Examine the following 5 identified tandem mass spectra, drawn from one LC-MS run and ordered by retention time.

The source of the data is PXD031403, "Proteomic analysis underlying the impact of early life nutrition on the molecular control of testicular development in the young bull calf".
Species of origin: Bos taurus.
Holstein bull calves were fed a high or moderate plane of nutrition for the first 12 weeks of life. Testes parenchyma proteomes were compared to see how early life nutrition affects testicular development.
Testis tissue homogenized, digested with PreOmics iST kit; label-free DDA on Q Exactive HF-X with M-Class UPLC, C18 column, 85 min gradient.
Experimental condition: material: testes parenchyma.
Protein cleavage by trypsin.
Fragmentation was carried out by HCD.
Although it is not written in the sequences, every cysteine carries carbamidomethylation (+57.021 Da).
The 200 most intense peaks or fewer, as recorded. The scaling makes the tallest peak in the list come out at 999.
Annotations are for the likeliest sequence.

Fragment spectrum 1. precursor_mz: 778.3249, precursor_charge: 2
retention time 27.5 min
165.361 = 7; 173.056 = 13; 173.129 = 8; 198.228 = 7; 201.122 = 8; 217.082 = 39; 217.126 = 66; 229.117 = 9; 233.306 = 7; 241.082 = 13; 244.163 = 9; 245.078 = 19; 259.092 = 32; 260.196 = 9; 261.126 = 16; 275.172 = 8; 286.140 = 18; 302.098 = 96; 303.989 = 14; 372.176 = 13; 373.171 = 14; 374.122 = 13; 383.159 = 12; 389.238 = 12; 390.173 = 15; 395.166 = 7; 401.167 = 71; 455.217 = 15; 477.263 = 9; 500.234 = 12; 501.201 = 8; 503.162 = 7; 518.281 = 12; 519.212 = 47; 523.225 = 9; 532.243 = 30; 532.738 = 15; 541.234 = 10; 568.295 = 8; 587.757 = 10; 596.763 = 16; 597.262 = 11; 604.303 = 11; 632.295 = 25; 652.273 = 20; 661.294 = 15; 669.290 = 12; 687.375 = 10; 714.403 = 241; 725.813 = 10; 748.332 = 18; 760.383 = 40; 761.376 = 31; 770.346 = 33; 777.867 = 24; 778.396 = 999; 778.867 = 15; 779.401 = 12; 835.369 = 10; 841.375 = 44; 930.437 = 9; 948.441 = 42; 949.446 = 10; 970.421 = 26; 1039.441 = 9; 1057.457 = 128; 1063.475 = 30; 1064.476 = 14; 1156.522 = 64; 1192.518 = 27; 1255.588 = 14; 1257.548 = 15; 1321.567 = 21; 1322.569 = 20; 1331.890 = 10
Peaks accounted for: b6+ at 748.332, b7+ at 835.369, b8+ at 948.441, b9+ at 1063.475, b9++ at 532.243, b10+ at 1192.518, b10++ at 596.763, b11+ at 1321.567, b11++ at 661.294, b12++ at 725.813, y2-H2O+ at 217.082, b8-H2O+ at 930.437, b10-H2O++ at 587.757, b11-H2O++ at 652.273, a3+ at 389.238, b10++ isotope at 597.262, b8+ isotope at 949.446, b9+ isotope at 1064.476, b11+ isotope at 1322.569
Possible peptides:
* LRM(ox)DSESLDEEES, probability 0.99

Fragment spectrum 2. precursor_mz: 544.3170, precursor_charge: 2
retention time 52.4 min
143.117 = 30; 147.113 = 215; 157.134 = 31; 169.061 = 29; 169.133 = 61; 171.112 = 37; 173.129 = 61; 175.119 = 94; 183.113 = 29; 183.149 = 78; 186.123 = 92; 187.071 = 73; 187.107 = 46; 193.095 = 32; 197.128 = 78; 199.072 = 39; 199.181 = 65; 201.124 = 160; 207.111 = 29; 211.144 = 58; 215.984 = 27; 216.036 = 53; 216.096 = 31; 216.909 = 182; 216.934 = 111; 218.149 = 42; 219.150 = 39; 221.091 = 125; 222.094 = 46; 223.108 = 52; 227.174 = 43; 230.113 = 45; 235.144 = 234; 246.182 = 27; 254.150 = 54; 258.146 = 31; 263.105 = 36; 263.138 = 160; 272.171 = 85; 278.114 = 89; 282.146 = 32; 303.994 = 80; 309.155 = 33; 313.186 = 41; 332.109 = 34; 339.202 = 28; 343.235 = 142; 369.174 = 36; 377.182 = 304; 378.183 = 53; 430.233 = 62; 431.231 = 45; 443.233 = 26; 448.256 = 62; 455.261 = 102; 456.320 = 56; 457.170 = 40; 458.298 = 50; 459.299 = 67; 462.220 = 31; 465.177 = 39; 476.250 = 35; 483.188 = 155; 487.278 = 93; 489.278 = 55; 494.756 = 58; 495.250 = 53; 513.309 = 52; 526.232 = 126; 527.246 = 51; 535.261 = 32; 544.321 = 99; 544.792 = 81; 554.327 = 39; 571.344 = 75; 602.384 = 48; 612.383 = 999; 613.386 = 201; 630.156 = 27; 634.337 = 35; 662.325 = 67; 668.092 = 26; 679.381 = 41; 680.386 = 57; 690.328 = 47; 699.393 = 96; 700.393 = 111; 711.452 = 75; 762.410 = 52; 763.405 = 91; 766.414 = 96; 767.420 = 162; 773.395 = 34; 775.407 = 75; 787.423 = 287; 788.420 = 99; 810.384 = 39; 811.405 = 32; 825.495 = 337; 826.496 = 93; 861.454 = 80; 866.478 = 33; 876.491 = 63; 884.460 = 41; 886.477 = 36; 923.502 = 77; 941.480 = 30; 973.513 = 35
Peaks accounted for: y1+ at 175.119, y6+ at 612.383, y7+ at 711.452, y8+ at 825.495, b2+ at 263.138, b3+ at 377.182, b4+ at 476.250, a2+ at 235.144, a4+ at 448.256, PVAA internal at 339.202, b3+ isotope at 378.183, y6+ isotope at 613.386, y8+ isotope at 826.496
Possible peptides:
* VYNVPVAAVR, probability 0.90

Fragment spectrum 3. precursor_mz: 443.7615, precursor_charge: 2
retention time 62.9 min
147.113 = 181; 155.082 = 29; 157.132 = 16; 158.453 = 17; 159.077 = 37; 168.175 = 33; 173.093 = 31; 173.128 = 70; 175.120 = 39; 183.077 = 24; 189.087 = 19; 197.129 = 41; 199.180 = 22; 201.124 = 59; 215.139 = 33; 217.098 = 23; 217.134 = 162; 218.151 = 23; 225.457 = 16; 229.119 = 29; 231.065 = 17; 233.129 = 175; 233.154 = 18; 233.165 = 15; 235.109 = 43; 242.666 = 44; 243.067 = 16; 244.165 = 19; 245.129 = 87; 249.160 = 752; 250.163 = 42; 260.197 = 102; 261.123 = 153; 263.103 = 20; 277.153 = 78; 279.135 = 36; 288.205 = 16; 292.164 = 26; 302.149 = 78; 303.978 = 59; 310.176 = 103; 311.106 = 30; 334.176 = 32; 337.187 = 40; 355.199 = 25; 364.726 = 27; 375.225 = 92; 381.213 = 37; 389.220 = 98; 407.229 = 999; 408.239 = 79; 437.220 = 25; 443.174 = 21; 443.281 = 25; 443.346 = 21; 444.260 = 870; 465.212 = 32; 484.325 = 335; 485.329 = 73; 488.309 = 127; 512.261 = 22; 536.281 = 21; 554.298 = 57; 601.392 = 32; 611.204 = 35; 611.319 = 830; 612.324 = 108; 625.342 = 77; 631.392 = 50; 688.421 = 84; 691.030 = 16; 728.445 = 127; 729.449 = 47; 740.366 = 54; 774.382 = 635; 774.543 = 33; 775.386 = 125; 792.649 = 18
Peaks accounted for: y1+ at 175.120, y2+ at 288.205, y4+ at 484.325, y4++ at 242.666, y5+ at 631.392, y6+ at 728.445, y6++ at 364.726, b2+ at 159.077, y4+ isotope at 485.329, y6+ isotope at 729.449
Possible peptides:
* GTPFPVIR, probability 0.90
Looks chimeric with: LYGFPYK, 2+, precursor 444.24. Ions: y1+ at 147.113, b2+ at 277.153, y2+ at 310.176, b3+ at 334.176, y3+ at 407.229, y4+ at 554.298, y5+ at 611.319, y6+ at 774.382

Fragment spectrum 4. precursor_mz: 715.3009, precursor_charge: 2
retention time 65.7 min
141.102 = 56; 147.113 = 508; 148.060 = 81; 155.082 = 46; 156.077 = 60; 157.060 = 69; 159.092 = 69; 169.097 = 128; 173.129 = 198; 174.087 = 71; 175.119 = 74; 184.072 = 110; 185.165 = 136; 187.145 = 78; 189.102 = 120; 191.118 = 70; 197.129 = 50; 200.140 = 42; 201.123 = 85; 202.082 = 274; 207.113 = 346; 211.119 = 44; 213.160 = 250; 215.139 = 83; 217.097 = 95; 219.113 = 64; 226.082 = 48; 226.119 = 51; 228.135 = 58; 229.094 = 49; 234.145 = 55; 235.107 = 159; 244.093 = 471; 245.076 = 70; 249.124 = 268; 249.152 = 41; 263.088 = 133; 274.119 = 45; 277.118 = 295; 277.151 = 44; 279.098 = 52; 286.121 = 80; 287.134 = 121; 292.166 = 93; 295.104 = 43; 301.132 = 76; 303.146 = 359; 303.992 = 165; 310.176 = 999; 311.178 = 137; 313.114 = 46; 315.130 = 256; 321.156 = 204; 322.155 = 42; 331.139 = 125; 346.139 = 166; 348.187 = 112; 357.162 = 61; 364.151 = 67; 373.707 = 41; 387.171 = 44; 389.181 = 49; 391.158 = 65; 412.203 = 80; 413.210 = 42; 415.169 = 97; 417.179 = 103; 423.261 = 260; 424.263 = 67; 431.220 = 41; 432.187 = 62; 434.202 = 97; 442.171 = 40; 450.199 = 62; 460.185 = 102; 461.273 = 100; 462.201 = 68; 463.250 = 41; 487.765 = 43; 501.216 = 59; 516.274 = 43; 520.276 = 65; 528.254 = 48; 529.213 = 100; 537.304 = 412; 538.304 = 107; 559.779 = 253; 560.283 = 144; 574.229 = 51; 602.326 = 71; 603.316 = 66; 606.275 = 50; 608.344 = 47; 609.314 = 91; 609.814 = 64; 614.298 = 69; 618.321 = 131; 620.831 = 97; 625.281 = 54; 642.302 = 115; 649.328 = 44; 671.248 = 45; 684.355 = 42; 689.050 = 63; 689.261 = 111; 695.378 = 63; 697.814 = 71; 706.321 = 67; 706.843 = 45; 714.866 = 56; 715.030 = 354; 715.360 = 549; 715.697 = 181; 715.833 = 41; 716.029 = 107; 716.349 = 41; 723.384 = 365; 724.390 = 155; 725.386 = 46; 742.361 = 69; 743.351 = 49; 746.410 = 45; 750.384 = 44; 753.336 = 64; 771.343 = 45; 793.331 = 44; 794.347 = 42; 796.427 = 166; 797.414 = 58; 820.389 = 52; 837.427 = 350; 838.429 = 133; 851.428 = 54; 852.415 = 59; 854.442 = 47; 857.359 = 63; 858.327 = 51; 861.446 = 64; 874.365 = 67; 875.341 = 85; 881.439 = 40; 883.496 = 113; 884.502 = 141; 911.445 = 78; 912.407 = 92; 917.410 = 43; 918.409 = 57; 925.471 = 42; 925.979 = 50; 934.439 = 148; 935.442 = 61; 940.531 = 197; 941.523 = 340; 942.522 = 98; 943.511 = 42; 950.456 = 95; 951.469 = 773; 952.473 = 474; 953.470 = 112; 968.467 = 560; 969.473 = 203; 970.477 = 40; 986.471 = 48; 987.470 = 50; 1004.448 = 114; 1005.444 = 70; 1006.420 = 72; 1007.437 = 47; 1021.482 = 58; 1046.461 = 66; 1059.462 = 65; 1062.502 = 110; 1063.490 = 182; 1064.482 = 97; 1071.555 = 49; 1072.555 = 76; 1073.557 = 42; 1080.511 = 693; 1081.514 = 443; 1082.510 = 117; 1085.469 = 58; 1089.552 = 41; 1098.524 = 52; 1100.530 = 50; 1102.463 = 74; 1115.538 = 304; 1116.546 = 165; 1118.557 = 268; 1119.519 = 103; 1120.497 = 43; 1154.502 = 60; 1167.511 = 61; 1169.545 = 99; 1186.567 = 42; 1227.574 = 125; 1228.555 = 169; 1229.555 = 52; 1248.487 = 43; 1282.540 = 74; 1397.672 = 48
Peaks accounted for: y1+ at 148.060, y2+ at 263.088, b2+ at 277.118, b3+ at 364.151, b7+ at 742.361, b9+ at 1004.448, b10+ at 1167.511, b11+ at 1282.540, y2-H2O+ at 245.076, b3-H2O+ at 346.139, a2+ at 249.124, b9+ isotope at 1005.444
Possible peptides:
* FESGAHIDFYDE, probability 0.90
Looks chimeric with: GGSFENNWNIYK, 2+, precursor 714.83. Ions: y1+ at 147.113, b3+ at 202.082, y2+ at 310.176, y3+ at 423.261, y4+ at 537.304, y5+ at 723.384, y6+ at 837.427, y7+ at 951.469, y8+ at 1080.511, y9+ at 1227.574

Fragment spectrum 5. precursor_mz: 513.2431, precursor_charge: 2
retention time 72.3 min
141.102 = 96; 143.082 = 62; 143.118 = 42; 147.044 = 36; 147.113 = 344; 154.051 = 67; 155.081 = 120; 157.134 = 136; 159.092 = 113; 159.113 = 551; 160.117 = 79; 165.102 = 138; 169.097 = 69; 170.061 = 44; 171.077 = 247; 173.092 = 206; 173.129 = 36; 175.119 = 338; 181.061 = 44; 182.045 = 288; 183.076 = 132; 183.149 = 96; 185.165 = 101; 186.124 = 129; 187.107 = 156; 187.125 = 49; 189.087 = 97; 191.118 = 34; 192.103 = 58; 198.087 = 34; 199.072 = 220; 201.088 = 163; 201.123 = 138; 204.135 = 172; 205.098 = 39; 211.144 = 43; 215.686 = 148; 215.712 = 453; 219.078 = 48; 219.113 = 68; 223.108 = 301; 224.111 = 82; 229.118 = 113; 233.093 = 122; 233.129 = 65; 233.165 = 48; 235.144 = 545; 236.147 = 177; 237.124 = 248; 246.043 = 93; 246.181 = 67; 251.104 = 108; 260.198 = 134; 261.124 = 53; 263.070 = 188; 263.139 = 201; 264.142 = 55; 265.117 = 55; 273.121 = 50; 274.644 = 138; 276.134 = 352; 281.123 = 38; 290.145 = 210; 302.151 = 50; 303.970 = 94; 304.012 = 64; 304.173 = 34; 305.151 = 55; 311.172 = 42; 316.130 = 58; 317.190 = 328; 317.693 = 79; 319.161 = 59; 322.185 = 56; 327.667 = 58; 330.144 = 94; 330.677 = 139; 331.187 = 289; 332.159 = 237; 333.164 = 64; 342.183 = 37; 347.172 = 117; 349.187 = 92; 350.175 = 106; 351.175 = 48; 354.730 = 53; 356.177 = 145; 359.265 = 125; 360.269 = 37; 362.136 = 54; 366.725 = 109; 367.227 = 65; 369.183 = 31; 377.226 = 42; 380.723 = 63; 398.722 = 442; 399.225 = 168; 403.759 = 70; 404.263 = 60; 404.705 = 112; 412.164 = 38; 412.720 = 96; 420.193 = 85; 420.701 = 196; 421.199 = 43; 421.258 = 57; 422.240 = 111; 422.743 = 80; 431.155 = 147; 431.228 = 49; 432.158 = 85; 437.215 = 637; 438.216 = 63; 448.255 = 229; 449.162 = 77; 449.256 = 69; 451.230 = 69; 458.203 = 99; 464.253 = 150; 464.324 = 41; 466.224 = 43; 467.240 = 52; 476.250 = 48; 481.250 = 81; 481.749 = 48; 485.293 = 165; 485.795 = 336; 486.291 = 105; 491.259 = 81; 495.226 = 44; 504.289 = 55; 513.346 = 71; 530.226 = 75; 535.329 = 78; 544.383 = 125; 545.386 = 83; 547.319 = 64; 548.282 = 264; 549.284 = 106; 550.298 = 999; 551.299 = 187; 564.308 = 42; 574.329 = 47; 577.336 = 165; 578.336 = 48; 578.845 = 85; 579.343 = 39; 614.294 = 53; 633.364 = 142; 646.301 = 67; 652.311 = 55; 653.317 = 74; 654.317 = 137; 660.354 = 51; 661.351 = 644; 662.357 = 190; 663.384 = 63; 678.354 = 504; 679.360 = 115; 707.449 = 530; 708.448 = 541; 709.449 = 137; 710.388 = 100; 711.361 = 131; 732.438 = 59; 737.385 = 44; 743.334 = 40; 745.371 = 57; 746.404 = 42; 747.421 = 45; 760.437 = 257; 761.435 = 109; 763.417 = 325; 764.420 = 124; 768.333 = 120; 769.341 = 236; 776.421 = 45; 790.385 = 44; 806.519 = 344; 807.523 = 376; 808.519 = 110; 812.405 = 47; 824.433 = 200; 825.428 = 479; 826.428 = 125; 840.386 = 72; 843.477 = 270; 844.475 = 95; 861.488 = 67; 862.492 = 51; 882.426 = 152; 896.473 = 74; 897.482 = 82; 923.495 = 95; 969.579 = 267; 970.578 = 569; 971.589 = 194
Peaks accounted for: y1+ at 147.113, y2+ at 246.181, y3+ at 377.226, y4+ at 464.253, y5+ at 577.336, y6+ at 763.417, b2+ at 263.070, b2-CH4SO+ at 199.072, imm W at 159.092, y5+ isotope at 578.336, y6+ isotope at 764.420
Possible peptides:
* DM(ox)WLSMVK, probability 0.90
Looks chimeric with: EAFQLFDR, 2+, precursor 513.26. Ions: y1+ at 175.119, b2+ at 201.088, y2+ at 290.145, y3+ at 437.215, y4+ at 550.298, y5+ at 678.354, y6+ at 825.428